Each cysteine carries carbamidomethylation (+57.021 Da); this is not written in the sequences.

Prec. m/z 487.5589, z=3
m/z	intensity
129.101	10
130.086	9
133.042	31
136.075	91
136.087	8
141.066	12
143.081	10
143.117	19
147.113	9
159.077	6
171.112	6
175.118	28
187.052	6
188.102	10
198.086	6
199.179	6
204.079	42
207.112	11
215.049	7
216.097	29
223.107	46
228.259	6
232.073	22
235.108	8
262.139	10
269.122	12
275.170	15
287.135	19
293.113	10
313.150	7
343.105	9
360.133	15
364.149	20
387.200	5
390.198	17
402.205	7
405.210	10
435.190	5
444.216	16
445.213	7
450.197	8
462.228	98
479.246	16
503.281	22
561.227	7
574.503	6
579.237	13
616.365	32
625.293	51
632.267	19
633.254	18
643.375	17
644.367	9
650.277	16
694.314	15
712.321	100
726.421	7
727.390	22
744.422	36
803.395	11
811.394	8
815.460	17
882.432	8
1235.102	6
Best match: NTAYEAVSYGTER [0.99]
Formula: C62H93N17O24 | Matched intensity: 62% | Bonds covered: 10 of 12 | Protein match: Perilipin-1 homolog (plin-1, A8WHP8) | Organism: Caenorhabditis elegans | Observed mass: 1459.655 Da | Residues the ladder does not order: N1-T2, T11-E12
Peak identities: 136.075 is Imm-Y, 141.066 is int. GT-H2O, 143.117 is int. AV-CO, 159.077 is int. GT, 171.112 is int. AV, 175.118 is y1, 188.102 is a2, 198.086 is b2-H2O, 207.112 is int. AY-CO, 216.097 is b2, 223.107 is y4-NH3(2+), 235.108 is int. AY, 269.122 is b3-H2O, 287.135 is b3, 293.113 is int. YE, 313.150 is y5(2+), 364.149 is int. AYE, 387.200 is y3-H2O, 405.210 is y3, 444.216 is y4-H2O, 450.197 is b4, 462.228 is y4, 561.227 is b5-H2O, 579.237 is b5, 625.293 is y5, 632.267 is b6-H2O, 633.254 is b6-NH3, 650.277 is b6, 694.314 is y6-H2O, 712.321 is y6, 811.394 is y7, 882.432 is y8

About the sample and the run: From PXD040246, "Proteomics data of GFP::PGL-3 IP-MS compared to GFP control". The analysed material came from Caenorhabditis elegans. Recorded for this sample: material: embryos; treatment: heat stress (26 °C); extract: GFP-Trap immunoprecipitation. Peptides were generated by digestion with trypsin. The peptide ions were fragmented by HCD; the mass spectrometer was Orbitrap Exploris 480.